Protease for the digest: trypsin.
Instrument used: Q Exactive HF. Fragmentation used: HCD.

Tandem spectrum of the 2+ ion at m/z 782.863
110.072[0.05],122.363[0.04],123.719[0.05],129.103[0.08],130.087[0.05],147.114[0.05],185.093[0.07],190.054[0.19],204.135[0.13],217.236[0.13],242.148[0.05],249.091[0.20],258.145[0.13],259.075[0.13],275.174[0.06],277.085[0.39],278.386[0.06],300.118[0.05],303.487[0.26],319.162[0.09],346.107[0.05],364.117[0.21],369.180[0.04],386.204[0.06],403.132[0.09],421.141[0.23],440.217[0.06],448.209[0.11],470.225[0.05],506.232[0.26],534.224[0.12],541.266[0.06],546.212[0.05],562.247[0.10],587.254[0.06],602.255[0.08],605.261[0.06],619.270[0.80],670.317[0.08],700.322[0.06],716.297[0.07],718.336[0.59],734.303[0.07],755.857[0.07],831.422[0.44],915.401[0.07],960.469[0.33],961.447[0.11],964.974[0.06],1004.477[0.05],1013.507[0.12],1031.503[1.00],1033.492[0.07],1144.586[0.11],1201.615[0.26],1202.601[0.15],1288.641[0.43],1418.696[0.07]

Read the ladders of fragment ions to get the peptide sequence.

The precursor is at m/z 782.863, its charge is 2+, and its neutral mass is 1563.711 Da.

y ions in order from the C-terminus, measured from water plus a proton (19.018):
y1 147.114: +128.096 = K
y2 204.135: +57.021 = G
y3 319.162: +115.027 = D
y4 448.209: +129.047 = E
y5 562.247: +114.038 = N
y6 619.270: +57.023 = G
y7 718.336: +99.066 = V
y8 831.422: +113.086 = L/I
y9 960.469: +129.047 = E
y10 1031.503: +71.034 = A
y11 1144.586: +113.083 = L/I
y12 1201.615: +57.029 = G
y13 1288.641: +87.026 = S
Gap between the last y ion and the whole peptide (MH+): 276.08 = a gap that fits E + M(+15.99) (order open)

From the N-terminus, the b series, with one proton (1.007) as its origin:
b2 277.085: +276.078 = a gap that fits E + M(+15.99) (order open)
b3 364.117: +87.032 = S
b4 421.141: +57.024 = G
b5 534.224: +113.083 = L/I
b6 605.261: +71.037 = A
b7 734.303: +129.042 = E

These singly charged ions give only part of the sequence: [gap 276.078]SGLAELVGNEDGK. Leu and Ile weigh the same, so both are written L.

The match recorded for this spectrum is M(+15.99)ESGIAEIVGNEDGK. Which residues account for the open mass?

The gap of 276.078 is M(+15.99)E, calculated 276.078.
Peptide mass: 1563.709 Da (calculated).

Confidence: very high, 99%
Ions assigned: 129.103 is y1-H2O, 130.087 is y1-NH3, 147.114 is y1, 204.135 is y2, 249.091 is a2, 258.145 is int SGI, 259.075 is b2-H2O, 277.085 is b2, 300.118 is b3-CH4SO, 319.162 is y3, 346.107 is b3-H2O, 364.117 is b3, 403.132 is b4-H2O, 421.141 is b4, 448.209 is y4, 470.225 is b5-CH4SO, 506.232 is a5, 534.224 is b5, 541.266 is b6-CH4SO, 562.247 is y5, 587.254 is b6-H2O, 605.261 is b6, 619.270 is y6, 700.322 is y7-H2O, 716.297 is b7-H2O, 718.336 is y7, 734.303 is b7, 831.422 is y8, 960.469 is y9, 1031.503 is y10, 1144.586 is y11, 1201.615 is y12, 1288.641 is y13